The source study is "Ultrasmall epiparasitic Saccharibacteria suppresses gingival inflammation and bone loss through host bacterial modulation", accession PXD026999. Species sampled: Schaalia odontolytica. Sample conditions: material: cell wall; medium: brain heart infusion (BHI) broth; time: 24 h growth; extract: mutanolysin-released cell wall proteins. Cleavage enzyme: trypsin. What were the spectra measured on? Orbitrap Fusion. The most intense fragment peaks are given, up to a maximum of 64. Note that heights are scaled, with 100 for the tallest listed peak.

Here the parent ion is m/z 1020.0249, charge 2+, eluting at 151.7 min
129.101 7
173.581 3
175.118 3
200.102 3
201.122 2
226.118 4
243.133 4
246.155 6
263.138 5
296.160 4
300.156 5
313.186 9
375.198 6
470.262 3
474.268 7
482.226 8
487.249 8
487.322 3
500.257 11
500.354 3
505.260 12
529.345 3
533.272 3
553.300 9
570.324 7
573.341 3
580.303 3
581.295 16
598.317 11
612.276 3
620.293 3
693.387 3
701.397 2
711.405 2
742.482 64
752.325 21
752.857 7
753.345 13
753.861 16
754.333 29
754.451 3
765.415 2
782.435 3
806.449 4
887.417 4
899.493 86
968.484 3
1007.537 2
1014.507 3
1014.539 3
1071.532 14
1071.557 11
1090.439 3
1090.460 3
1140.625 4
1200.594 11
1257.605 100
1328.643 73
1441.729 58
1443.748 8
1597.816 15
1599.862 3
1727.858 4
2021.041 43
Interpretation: QALEGVLAGEGDPTQVVEAR (secure, 99%)
Calculated monoisotopic mass: 2038.0331 Da
Precursor error: +1.1 ppm
Bonds covered: 16 of 19
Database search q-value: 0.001
Taxon: Schaalia odontolytica
Residues the ladder does not order: Q1-A2, G5-V6, P13-T14
Peak annotations: 175.118 [y1], 200.102 [b2], 243.133 [LE internal], 246.155 [y2], 296.160 [b3-NH3], 300.156 [LEG internal], 313.186 [b3], 375.198 [y3], 474.268 [y4], 482.226 [b5-NH3], 570.324 [a6], 573.341 [y5], 580.303 [b6-H2O], 581.295 [b6-NH3], 598.317 [b6], 620.293 [y12-H2O 2+], 693.387 [b7-H2O], 701.397 [y6], 711.405 [b7], 765.415 [b8-NH3], 782.435 [b8], 899.493 [y8], 1014.507 [y9], 1071.532 [y10], 1200.594 [y11], 1257.605 [y12], 1328.643 [y13], 1441.729 [y14], 1597.816 [y16]